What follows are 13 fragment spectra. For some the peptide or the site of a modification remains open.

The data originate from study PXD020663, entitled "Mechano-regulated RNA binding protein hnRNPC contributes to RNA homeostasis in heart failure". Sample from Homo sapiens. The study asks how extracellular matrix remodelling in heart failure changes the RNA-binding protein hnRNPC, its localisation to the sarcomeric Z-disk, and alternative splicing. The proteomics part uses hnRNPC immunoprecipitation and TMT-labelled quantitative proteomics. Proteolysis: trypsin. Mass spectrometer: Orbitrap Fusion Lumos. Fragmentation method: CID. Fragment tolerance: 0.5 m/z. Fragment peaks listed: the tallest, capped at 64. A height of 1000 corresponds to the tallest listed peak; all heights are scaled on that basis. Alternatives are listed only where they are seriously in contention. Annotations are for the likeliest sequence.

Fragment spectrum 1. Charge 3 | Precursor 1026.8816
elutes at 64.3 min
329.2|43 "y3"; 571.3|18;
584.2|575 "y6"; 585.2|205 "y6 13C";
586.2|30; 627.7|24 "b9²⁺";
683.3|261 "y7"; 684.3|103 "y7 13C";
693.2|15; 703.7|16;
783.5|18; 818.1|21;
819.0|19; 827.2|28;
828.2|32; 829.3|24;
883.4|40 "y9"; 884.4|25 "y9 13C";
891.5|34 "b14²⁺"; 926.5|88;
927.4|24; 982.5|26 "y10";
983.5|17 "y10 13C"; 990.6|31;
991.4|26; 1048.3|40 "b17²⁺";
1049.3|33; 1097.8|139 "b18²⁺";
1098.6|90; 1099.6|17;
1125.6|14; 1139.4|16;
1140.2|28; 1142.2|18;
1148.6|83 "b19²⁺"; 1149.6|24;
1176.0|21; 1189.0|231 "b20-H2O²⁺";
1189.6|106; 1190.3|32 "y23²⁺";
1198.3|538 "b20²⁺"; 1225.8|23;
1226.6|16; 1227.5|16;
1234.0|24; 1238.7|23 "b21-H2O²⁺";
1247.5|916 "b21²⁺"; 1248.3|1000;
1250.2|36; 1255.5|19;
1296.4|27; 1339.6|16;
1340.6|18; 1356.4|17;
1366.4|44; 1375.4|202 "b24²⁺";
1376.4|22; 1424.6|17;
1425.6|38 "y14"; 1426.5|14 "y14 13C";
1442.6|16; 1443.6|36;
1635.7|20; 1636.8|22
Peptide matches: {"(+304.21)-HGLSEPSEITSPIQ(+0.98)AQDVTVVPSAPGR at M+1": "uncertain, 40%", "(+304.21)-HGLSEPSEITSPIQAQ(+0.98)DVTVVPSAPGR at M+1": "outside chance, 25%", "(+304.21)-HGLSEPSEITSPIQAQDVTVVPSAPGR at M+2": "outside chance, 20%"}
A deamidated peptide is hard to tell from a heavier isotope of the unmodified one.
From protein: Myomesin-2 (MYOM2, P54296); Precursor neutral mass: 3077.623 Da (M+1 peak)

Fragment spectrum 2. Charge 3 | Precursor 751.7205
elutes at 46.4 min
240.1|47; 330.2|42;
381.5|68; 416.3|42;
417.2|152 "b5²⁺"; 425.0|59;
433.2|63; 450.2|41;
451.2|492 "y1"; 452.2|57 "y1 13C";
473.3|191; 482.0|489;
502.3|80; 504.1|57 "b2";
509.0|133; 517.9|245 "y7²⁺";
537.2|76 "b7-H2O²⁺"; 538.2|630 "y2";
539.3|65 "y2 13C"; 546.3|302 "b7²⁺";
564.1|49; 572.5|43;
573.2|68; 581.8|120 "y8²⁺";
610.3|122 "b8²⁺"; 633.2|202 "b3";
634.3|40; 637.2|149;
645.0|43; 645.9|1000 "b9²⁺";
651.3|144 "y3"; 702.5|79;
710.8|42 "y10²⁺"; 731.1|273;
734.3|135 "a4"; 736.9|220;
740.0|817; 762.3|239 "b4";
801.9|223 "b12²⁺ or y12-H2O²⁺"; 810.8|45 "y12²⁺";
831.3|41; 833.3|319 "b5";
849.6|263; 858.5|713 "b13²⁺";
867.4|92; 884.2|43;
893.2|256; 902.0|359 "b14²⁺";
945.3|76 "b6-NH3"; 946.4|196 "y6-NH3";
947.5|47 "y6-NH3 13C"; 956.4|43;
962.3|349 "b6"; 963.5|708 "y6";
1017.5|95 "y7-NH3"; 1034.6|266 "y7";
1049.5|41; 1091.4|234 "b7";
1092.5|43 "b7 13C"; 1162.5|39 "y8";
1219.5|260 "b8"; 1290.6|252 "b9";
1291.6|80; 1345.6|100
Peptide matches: {"(+304.21)-QAEEAEEQANTN(-17.03)LSK(+304.21)": "favoured, 70%"}
Precursor neutral mass: 2252.140 Da

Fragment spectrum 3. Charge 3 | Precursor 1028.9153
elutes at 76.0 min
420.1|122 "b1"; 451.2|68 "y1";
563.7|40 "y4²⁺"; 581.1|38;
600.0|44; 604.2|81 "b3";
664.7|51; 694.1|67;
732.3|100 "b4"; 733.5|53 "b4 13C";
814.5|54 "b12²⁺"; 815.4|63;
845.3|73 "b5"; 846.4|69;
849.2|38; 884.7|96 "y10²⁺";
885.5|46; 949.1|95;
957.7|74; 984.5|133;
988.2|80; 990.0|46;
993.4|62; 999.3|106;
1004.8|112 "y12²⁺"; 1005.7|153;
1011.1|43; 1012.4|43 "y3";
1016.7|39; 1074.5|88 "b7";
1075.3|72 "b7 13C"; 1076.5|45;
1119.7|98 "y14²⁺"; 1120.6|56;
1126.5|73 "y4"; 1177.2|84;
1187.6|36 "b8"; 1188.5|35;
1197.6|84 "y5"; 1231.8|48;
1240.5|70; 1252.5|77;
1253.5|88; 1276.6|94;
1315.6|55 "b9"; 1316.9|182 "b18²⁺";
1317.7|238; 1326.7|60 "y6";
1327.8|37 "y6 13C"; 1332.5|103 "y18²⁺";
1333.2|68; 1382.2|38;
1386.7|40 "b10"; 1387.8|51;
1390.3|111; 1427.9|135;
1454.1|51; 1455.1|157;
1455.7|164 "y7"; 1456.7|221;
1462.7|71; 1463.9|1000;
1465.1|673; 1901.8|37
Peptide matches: {"(+304.21)-DLAQINDLQAQLEEANK(+304.21)EK(+304.21) at M+2": "probable, 95%"}
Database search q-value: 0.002; From protein: Unconventional myosin-XVIIIa (MYO18A, Q92614); Precursor neutral mass: 3083.724 Da (M+2 peak)

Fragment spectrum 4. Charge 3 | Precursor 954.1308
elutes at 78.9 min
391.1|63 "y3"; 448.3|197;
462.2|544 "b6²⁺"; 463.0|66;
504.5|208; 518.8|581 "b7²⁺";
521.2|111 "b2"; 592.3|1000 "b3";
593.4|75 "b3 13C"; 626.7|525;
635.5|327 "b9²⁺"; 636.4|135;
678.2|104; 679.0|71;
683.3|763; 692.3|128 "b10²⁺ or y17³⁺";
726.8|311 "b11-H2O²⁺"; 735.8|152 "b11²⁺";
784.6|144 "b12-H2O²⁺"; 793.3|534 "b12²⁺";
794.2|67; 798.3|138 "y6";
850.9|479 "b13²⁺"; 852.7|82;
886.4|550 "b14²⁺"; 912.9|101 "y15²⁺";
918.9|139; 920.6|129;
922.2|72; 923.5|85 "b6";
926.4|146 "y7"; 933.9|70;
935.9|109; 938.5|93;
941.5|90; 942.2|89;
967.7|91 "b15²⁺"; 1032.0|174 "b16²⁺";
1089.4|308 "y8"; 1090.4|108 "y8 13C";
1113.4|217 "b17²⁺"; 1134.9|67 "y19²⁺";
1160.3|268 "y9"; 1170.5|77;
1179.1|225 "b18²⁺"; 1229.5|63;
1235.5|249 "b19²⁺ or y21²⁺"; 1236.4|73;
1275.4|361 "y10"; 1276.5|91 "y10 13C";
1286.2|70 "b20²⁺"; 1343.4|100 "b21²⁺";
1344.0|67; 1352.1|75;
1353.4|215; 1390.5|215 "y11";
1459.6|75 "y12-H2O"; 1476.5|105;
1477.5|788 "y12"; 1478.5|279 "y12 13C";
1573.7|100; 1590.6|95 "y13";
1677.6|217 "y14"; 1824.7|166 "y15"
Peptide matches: {"(+304.21)-SEAPPHIFSISDN(+0.98)AYQYMLTDR": "secure, 99%"}
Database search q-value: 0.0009; Precursor neutral mass: 2859.371 Da

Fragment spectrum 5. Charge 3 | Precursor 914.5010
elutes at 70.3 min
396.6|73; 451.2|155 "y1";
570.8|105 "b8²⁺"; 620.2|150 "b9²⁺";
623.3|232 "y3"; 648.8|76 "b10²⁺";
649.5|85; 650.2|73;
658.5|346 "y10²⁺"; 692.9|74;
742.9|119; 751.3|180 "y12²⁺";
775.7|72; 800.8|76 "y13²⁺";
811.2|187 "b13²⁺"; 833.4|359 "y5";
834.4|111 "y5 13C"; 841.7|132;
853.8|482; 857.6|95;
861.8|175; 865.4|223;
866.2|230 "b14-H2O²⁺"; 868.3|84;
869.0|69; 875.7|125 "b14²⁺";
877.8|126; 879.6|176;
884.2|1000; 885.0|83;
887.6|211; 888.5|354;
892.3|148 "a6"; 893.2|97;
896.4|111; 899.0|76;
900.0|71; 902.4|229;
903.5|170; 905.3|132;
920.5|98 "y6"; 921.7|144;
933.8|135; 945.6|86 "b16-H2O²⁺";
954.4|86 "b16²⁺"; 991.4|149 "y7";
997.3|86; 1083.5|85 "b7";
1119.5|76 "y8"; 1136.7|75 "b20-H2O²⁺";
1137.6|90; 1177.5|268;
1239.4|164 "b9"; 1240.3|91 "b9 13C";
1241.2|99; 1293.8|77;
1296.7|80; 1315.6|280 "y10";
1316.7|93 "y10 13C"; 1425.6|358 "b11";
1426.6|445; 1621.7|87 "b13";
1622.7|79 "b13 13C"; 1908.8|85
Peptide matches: {"(+304.21)-VAAENMYGVGEPVQASPITAK(+304.21) at M+1": "secure, 99%"}
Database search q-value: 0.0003; From protein: Titin (TTN, Q8WZ42); Precursor neutral mass: 2740.481 Da (M+1 peak)

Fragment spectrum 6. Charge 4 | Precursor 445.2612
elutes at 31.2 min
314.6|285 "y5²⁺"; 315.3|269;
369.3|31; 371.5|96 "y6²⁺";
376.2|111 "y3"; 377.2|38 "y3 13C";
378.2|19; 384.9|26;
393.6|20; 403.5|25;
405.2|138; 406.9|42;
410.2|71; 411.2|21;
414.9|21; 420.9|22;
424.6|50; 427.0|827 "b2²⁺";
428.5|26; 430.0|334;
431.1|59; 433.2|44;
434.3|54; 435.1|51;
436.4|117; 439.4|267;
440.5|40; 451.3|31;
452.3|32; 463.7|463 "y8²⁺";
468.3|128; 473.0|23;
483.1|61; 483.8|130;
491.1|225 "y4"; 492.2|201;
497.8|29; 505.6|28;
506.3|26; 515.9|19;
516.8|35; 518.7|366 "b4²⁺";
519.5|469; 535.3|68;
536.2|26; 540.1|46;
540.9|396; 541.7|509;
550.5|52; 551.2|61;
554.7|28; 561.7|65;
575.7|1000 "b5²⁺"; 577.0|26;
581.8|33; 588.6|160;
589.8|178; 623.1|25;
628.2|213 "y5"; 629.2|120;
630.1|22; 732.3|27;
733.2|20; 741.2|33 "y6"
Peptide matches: {"(+304.21)-K(+304.21)DLAIHDNSR at M+1": "secure, 99%"}
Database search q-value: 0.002; From protein: Protein unc-45 homolog B (UNC45B, Q8IWX7); Precursor neutral mass: 1777.016 Da (M+1 peak)

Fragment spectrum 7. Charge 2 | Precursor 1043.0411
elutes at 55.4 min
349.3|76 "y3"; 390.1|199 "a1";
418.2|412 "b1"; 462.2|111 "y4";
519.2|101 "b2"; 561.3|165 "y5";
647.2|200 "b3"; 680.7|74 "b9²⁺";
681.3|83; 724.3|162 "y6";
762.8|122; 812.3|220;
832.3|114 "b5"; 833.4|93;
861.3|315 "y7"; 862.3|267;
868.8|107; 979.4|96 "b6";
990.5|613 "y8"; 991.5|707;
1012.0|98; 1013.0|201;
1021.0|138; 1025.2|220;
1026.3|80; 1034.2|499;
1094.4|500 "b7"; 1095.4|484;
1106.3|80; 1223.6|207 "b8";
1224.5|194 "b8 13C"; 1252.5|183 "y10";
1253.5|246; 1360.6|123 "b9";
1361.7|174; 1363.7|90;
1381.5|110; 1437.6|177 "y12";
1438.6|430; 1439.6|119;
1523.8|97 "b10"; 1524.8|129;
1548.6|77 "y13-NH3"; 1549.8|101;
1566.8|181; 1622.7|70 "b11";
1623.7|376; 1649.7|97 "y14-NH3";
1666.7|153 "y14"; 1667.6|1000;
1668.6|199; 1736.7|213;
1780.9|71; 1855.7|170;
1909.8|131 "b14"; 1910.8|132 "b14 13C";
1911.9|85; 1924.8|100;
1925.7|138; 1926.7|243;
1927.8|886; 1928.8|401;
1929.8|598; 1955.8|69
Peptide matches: {"(+304.21)-ITQGQFDEHYVLSSR at M+1": "probable, 95%"}
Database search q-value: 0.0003; From protein: Creatine kinase S-type, mitochondrial (CKMT2, P17540); Precursor neutral mass: 2084.068 Da (M+1 peak)

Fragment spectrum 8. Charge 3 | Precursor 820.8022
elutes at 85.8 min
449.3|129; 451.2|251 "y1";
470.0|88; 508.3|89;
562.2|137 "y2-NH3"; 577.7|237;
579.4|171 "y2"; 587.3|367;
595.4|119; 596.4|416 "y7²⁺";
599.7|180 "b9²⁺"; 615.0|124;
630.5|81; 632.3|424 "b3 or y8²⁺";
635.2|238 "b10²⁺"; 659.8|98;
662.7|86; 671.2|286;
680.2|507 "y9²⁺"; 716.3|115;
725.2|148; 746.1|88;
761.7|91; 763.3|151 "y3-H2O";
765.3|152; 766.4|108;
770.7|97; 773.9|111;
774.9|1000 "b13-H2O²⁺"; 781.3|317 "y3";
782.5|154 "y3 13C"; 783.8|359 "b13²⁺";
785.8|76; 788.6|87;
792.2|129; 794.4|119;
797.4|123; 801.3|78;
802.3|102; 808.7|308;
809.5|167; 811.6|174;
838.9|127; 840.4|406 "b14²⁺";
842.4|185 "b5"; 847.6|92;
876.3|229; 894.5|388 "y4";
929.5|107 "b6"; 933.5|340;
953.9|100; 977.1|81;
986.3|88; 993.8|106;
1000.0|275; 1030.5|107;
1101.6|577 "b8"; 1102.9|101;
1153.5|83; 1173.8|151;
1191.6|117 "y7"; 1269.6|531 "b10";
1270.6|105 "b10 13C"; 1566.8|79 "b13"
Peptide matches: {"(+304.21)-LDVPISGDPAPTVIW(+15.99)QK(+304.21)": "favoured, 70%"}
Precursor neutral mass: 2459.385 Da

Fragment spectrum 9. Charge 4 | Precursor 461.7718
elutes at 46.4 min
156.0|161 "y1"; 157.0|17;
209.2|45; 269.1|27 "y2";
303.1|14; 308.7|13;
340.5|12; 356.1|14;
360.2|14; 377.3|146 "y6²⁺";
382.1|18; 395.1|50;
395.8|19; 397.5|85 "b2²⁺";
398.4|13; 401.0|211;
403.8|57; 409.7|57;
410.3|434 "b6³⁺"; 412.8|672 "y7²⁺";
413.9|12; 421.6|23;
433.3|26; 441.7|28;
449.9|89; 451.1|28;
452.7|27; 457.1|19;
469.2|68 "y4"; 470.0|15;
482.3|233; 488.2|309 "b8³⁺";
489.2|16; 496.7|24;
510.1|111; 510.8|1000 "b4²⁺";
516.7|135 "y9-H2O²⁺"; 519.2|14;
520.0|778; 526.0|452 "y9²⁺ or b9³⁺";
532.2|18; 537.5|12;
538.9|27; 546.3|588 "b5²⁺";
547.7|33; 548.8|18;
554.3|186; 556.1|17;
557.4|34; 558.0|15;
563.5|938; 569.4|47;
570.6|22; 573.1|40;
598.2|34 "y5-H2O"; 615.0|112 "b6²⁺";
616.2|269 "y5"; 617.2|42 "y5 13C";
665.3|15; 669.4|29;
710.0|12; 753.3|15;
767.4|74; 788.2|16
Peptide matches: {"(+304.21)-GK(+304.21)PEAHFSLIH": "secure, 99%"}
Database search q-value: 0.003; Precursor neutral mass: 1843.058 Da

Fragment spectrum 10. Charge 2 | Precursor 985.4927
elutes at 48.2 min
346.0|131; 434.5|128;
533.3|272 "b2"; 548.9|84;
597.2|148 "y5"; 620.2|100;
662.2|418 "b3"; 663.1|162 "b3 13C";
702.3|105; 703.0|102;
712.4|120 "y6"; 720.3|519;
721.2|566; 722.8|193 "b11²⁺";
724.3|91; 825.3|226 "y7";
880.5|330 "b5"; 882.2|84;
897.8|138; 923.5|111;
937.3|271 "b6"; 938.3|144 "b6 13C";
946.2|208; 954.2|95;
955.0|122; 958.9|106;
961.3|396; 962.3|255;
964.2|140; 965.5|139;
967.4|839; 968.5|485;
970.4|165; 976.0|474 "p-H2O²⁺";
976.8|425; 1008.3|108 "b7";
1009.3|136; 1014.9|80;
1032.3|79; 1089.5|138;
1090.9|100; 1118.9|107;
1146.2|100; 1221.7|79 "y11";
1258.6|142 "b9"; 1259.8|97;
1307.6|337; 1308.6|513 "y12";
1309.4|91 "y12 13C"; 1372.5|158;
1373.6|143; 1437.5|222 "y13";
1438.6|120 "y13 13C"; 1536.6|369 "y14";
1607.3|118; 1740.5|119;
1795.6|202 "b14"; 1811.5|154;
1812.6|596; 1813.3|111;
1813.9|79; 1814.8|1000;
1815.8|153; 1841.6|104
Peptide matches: {"(+304.21)-EVESMGAHLN(+0.98)AYSTR": "favoured, 75%", "(+304.21)-EVESMGAHLNAYSTR at M+1": "outside chance, 15%"}
A deamidated peptide is hard to tell from a heavier isotope of the unmodified one.
From protein: Cytochrome b-c1 complex subunit 1, mitochondrial (UQCRC1, P31930); Precursor neutral mass: 1968.971 Da

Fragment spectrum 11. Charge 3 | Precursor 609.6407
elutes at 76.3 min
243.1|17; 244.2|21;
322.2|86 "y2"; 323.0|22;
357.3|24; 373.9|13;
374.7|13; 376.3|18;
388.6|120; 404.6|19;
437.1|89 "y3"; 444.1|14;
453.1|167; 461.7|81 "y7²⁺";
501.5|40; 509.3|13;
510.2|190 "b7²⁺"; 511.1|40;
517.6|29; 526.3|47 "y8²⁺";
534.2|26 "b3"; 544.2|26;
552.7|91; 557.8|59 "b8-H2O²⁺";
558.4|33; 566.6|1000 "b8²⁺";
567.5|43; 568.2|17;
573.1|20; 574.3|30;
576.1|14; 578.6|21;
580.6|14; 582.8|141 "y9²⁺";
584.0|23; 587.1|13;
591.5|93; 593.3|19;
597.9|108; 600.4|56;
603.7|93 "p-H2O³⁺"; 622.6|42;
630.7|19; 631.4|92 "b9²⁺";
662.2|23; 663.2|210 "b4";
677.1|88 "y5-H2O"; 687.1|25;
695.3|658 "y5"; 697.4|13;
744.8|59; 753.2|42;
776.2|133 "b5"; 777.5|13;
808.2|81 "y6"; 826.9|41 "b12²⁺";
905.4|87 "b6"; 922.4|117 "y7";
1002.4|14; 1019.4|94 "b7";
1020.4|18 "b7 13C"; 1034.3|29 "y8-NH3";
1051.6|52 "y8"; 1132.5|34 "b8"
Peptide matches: {"(+304.21)-AGTQ(+0.98)IENIEEDFR": "secure, 98%"}
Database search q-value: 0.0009; Precursor neutral mass: 1825.900 Da

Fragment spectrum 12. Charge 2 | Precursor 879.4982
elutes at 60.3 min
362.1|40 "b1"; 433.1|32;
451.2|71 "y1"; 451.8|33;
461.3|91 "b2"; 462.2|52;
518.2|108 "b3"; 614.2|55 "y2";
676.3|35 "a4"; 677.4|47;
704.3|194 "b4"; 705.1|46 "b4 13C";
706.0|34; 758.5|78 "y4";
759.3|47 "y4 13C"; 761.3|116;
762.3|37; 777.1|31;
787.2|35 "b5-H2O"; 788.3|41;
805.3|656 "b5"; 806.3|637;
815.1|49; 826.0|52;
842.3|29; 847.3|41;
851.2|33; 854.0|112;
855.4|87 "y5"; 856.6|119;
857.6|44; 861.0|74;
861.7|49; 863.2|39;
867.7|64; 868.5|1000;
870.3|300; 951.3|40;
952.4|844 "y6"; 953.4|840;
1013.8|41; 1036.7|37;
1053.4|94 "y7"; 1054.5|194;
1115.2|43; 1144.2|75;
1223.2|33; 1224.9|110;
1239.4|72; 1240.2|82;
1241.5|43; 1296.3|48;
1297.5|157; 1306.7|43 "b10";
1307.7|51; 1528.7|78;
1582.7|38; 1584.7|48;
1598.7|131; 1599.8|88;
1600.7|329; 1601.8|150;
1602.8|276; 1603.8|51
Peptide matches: {"(+304.21)-GVGWTPPGSYK(+304.21) at M+1": "secure, 99%"}
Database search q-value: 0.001; From protein: Nebulin-related-anchoring protein (NRAP, Q86VF7); Precursor neutral mass: 1756.982 Da (M+1 peak)

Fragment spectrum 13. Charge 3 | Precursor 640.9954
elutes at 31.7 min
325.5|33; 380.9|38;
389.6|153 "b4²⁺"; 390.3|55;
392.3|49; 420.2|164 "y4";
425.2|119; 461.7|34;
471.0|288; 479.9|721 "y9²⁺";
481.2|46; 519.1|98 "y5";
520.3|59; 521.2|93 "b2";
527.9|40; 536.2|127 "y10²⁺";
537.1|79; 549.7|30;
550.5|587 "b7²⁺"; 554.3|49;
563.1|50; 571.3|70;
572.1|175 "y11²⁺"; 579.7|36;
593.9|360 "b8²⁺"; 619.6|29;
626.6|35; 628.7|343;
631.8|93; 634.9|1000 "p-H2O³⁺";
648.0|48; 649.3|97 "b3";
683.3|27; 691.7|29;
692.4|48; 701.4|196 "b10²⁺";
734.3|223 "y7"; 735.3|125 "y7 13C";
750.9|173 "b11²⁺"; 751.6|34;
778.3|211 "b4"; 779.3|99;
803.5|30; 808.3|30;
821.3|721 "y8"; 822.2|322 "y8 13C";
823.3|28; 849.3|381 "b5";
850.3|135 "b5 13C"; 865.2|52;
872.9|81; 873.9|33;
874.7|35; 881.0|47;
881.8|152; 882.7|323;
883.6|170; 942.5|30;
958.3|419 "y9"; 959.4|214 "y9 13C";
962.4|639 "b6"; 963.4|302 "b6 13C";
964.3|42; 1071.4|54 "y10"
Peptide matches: {"(+304.21)-SEQEAIHSSQVGTSR at M+1": "secure, 99%"}
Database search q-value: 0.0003; From protein: Xin actin-binding repeat-containing protein 2 (XIRP2, A4UGR9); Precursor neutral mass: 1919.964 Da (M+1 peak)